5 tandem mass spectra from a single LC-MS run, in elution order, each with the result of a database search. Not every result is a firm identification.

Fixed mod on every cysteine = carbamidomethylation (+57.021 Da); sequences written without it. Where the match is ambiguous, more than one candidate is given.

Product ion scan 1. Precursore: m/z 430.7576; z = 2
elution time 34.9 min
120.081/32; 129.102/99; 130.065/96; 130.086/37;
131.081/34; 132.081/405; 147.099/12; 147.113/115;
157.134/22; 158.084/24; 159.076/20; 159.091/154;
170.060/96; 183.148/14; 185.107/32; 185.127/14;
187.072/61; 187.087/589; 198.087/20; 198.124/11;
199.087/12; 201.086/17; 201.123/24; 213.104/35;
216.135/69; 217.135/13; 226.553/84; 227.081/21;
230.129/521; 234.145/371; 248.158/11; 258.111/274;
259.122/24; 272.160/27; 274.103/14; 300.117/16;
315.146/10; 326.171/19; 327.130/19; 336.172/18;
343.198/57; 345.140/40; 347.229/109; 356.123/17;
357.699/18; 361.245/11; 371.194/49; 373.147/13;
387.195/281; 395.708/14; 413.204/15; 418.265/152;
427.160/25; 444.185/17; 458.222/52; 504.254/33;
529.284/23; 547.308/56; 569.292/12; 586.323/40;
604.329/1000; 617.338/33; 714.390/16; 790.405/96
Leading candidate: SADIIITK [65%]
Precursor neutral mass: 859.501 Da
Fragment annotation:
120.081/32 = unknown; 129.102/99 = y1-H2O+; 130.065/96 = unknown; 130.086/37 = y1-NH3+;
131.081/34 = a2+; 132.081/405 = unknown; 147.099/12 = unknown; 147.113/115 = y1+;
157.134/22 = unknown; 158.084/24 = unknown; 159.076/20 = b2+; 159.091/154 = unknown;
170.060/96 = unknown; 183.148/14 = unknown; 185.107/32 = unknown; 185.127/14 = unknown;
187.072/61 = unknown; 187.087/589 = unknown; 198.087/20 = unknown; 198.124/11 = unknown;
199.087/12 = unknown; 201.086/17 = unknown; 201.123/24 = unknown; 213.104/35 = unknown;
216.135/69 = unknown; 217.135/13 = unknown; 226.553/84 = unknown; 227.081/21 = unknown;
230.129/521 = unknown; 234.145/371 = unknown; 248.158/11 = y2+; 258.111/274 = unknown;
259.122/24 = unknown; 272.160/27 = unknown; 274.103/14 = b3+; 300.117/16 = unknown;
315.146/10 = unknown; 326.171/19 = unknown; 327.130/19 = unknown; 336.172/18 = unknown;
343.198/57 = unknown; 345.140/40 = unknown; 347.229/109 = unknown; 356.123/17 = unknown;
357.699/18 = unknown; 361.245/11 = y3+; 371.194/49 = unknown; 373.147/13 = unknown;
387.195/281 = unknown; 395.708/14 = unknown; 413.204/15 = unknown; 418.265/152 = unknown;
427.160/25 = unknown; 444.185/17 = unknown; 458.222/52 = unknown; 504.254/33 = unknown;
529.284/23 = unknown; 547.308/56 = unknown; 569.292/12 = unknown; 586.323/40 = unknown;
604.329/1000 = unknown; 617.338/33 = unknown; 714.390/16 = unknown; 790.405/96 = unknown

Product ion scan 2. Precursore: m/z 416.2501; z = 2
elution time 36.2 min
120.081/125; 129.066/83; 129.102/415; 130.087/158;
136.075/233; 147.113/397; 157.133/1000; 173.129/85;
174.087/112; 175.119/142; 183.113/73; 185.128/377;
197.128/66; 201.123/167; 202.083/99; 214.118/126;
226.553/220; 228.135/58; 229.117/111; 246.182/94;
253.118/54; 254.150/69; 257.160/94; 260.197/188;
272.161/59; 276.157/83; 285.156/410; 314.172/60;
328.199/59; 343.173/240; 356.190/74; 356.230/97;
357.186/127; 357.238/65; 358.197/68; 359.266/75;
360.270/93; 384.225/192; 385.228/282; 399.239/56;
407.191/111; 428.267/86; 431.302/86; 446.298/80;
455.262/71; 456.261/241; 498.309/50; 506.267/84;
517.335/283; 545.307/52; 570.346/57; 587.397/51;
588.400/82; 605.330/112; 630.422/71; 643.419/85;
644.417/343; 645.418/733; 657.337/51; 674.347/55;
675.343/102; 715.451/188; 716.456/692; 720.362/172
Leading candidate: NSIASIVK [90%]
Molecular formula: C36H66N10O12
Calculated monoisotopic mass: 830.4862 Da
Bonds covered: 6 of 7
Precursor neutral mass: 830.486 Da
Fragment annotation:
120.081/125 = unknown; 129.066/83 = unknown; 129.102/415 = y1-H2O+; 130.087/158 = y1-NH3+;
136.075/233 = unknown; 147.113/397 = y1+; 157.133/1000 = unknown; 173.129/85 = unknown;
174.087/112 = a2+; 175.119/142 = unknown; 183.113/73 = unknown; 185.128/377 = unknown;
197.128/66 = unknown; 201.123/167 = unknown; 202.083/99 = b2+; 214.118/126 = unknown;
226.553/220 = unknown; 228.135/58 = unknown; 229.117/111 = unknown; 246.182/94 = y2+;
253.118/54 = unknown; 254.150/69 = unknown; 257.160/94 = unknown; 260.197/188 = unknown;
272.161/59 = unknown; 276.157/83 = unknown; 285.156/410 = unknown; 314.172/60 = unknown;
328.199/59 = unknown; 343.173/240 = unknown; 356.190/74 = unknown; 356.230/97 = unknown;
357.186/127 = unknown; 357.238/65 = unknown; 358.197/68 = unknown; 359.266/75 = y3+;
360.270/93 = unknown; 384.225/192 = unknown; 385.228/282 = unknown; 399.239/56 = unknown;
407.191/111 = unknown; 428.267/86 = unknown; 431.302/86 = unknown; 446.298/80 = y4+;
455.262/71 = unknown; 456.261/241 = unknown; 498.309/50 = unknown; 506.267/84 = unknown;
517.335/283 = y5+; 545.307/52 = unknown; 570.346/57 = unknown; 587.397/51 = unknown;
588.400/82 = unknown; 605.330/112 = unknown; 630.422/71 = y6+; 643.419/85 = unknown;
644.417/343 = unknown; 645.418/733 = unknown; 657.337/51 = unknown; 674.347/55 = unknown;
675.343/102 = unknown; 715.451/188 = unknown; 716.456/692 = unknown; 720.362/172 = unknown

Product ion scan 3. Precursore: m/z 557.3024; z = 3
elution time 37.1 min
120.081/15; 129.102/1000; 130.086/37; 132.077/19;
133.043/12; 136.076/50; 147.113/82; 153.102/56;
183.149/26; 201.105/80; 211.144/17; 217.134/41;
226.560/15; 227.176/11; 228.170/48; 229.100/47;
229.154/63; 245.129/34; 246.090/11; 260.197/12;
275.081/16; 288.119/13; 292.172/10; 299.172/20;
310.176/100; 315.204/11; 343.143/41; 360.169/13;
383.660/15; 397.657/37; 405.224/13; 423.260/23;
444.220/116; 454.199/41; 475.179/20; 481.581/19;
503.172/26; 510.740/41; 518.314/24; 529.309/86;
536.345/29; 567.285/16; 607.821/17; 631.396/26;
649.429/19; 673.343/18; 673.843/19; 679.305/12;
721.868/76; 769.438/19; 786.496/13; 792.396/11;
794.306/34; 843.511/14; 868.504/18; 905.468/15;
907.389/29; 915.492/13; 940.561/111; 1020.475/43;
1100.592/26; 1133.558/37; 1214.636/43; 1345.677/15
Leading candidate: VKPMNCPGHILIYK [99%]
Molecular formula: C76H124N20O18S2
Calculated monoisotopic mass: 1668.8844 Da
Bonds covered: 11 of 13
Precursor neutral mass: 1668.885 Da
Fragment annotation:
120.081/15 = unknown; 129.102/1000 = y1-H2O+; 130.086/37 = y1-NH3+; 132.077/19 = unknown;
133.043/12 = Imm-C(cam); 136.076/50 = Imm-Y; 147.113/82 = y1+; 153.102/56 = unknown;
183.149/26 = unknown; 201.105/80 = unknown; 211.144/17 = b2-NH3+; 217.134/41 = unknown;
226.560/15 = unknown; 227.176/11 = unknown; 228.170/48 = b2+; 229.100/47 = unknown;
229.154/63 = unknown; 245.129/34 = unknown; 246.090/11 = unknown; 260.197/12 = unknown;
275.081/16 = unknown; 288.119/13 = unknown; 292.172/10 = unknown; 299.172/20 = unknown;
310.176/100 = y2+; 315.204/11 = unknown; 343.143/41 = internal PMN; 360.169/13 = unknown;
383.660/15 = unknown; 397.657/37 = unknown; 405.224/13 = internal PGHI; 423.260/23 = y3+;
444.220/116 = unknown; 454.199/41 = unknown; 475.179/20 = unknown; 481.581/19 = y12+++;
503.172/26 = internal PMNC; 510.740/41 = unknown; 518.314/24 = unknown; 529.309/86 = unknown;
536.345/29 = y4+; 567.285/16 = unknown; 607.821/17 = y10++; 631.396/26 = internal PGHILI;
649.429/19 = y5+; 673.343/18 = y11++; 673.843/19 = y11++ isotope; 679.305/12 = unknown;
721.868/76 = y12++; 769.438/19 = unknown; 786.496/13 = unknown; 792.396/11 = unknown;
794.306/34 = unknown; 843.511/14 = y7+; 868.504/18 = unknown; 905.468/15 = unknown;
907.389/29 = unknown; 915.492/13 = unknown; 940.561/111 = y8+; 1020.475/43 = unknown;
1100.592/26 = y9+; 1133.558/37 = unknown; 1214.636/43 = y10+; 1345.677/15 = y11+

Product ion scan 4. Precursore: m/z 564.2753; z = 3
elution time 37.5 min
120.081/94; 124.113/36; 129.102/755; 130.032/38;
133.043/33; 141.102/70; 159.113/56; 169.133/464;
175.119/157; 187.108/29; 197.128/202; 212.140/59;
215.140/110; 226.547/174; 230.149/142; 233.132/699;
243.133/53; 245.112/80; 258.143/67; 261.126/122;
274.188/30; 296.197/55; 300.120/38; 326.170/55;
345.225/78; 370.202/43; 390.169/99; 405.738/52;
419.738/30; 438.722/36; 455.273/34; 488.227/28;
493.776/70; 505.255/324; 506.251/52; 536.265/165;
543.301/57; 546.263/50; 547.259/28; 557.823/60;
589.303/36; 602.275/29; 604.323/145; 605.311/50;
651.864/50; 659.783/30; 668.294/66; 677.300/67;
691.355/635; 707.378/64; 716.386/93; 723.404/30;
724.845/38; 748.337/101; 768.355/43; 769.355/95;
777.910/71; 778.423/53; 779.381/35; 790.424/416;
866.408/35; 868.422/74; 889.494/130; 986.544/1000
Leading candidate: ELLNESEKAMEQNR [70%]
Precursor neutral mass: 1689.804 Da
Fragment annotation:
120.081/94 = unknown; 124.113/36 = unknown; 129.102/755 = unknown; 130.032/38 = unknown;
133.043/33 = unknown; 141.102/70 = unknown; 159.113/56 = unknown; 169.133/464 = unknown;
175.119/157 = y1+; 187.108/29 = unknown; 197.128/202 = unknown; 212.140/59 = unknown;
215.140/110 = a2+; 226.547/174 = unknown; 230.149/142 = unknown; 233.132/699 = unknown;
243.133/53 = b2+; 245.112/80 = unknown; 258.143/67 = unknown; 261.126/122 = unknown;
274.188/30 = unknown; 296.197/55 = unknown; 300.120/38 = unknown; 326.170/55 = unknown;
345.225/78 = unknown; 370.202/43 = unknown; 390.169/99 = unknown; 405.738/52 = unknown;
419.738/30 = unknown; 438.722/36 = y7++; 455.273/34 = unknown; 488.227/28 = unknown;
493.776/70 = unknown; 505.255/324 = unknown; 506.251/52 = unknown; 536.265/165 = unknown;
543.301/57 = unknown; 546.263/50 = y4+; 547.259/28 = unknown; 557.823/60 = unknown;
589.303/36 = unknown; 602.275/29 = y10-H2O++; 604.323/145 = unknown; 605.311/50 = unknown;
651.864/50 = unknown; 659.783/30 = y11-NH3++; 668.294/66 = y11++; 677.300/67 = y5+;
691.355/635 = unknown; 707.378/64 = unknown; 716.386/93 = unknown; 723.404/30 = unknown;
724.845/38 = y12++; 748.337/101 = y6+; 768.355/43 = unknown; 769.355/95 = unknown;
777.910/71 = unknown; 778.423/53 = unknown; 779.381/35 = unknown; 790.424/416 = unknown;
866.408/35 = unknown; 868.422/74 = unknown; 889.494/130 = unknown; 986.544/1000 = unknown

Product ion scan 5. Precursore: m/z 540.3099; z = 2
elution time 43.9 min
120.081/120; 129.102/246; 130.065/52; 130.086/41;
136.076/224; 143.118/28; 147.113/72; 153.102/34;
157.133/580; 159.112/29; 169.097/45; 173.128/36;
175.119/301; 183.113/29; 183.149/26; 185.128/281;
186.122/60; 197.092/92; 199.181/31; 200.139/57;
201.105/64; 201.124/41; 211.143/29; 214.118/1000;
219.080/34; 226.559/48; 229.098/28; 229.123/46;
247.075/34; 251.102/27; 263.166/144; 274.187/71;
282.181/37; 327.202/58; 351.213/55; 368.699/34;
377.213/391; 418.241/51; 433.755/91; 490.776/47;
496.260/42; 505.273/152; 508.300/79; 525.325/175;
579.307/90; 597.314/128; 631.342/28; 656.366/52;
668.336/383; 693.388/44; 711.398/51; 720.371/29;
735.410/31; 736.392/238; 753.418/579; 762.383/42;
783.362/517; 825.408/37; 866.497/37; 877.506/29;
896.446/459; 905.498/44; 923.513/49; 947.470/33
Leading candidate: VNIPMPPRR [99%]
Molecular formula: C47H82N16O11S
Calculated monoisotopic mass: 1078.6070 Da
Bonds covered: 6 of 8
Precursor neutral mass: 1078.605 Da
Fragment annotation:
120.081/120 = unknown; 129.102/246 = unknown; 130.065/52 = unknown; 130.086/41 = unknown;
136.076/224 = unknown; 143.118/28 = unknown; 147.113/72 = unknown; 153.102/34 = unknown;
157.133/580 = unknown; 159.112/29 = unknown; 169.097/45 = unknown; 173.128/36 = unknown;
175.119/301 = y1+; 183.113/29 = unknown; 183.149/26 = internal IP-CO; 185.128/281 = unknown;
186.122/60 = a2+; 197.092/92 = b2-NH3+; 199.181/31 = unknown; 200.139/57 = unknown;
201.105/64 = internal PM-CO; 201.124/41 = unknown; 211.143/29 = internal IP; 214.118/1000 = b2+;
219.080/34 = unknown; 226.559/48 = unknown; 229.098/28 = internal PM; 229.123/46 = unknown;
247.075/34 = unknown; 251.102/27 = unknown; 263.166/144 = y4++; 274.187/71 = unknown;
282.181/37 = unknown; 327.202/58 = b3+; 351.213/55 = internal PPR; 368.699/34 = y6-NH3++;
377.213/391 = y6++; 418.241/51 = unknown; 433.755/91 = y7++; 490.776/47 = y8++;
496.260/42 = unknown; 505.273/152 = unknown; 508.300/79 = y4-NH3+; 525.325/175 = y4+;
579.307/90 = internal PMPPR; 597.314/128 = unknown; 631.342/28 = unknown; 656.366/52 = y5+;
668.336/383 = unknown; 693.388/44 = unknown; 711.398/51 = unknown; 720.371/29 = unknown;
735.410/31 = unknown; 736.392/238 = y6-NH3+; 753.418/579 = y6+; 762.383/42 = unknown;
783.362/517 = unknown; 825.408/37 = unknown; 866.497/37 = y7+; 877.506/29 = a8+;
896.446/459 = unknown; 905.498/44 = b8+; 923.513/49 = unknown; 947.470/33 = unknown

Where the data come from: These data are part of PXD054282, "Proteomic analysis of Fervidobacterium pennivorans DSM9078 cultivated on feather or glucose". The origin of the sample is Fervidobacterium pennivorans DSM 9078. Sample details: strain: DSM 9078; genome: CP003260. The protein sample was treated with trypsin for digestion. Spectra from Orbitrap Exploris 480.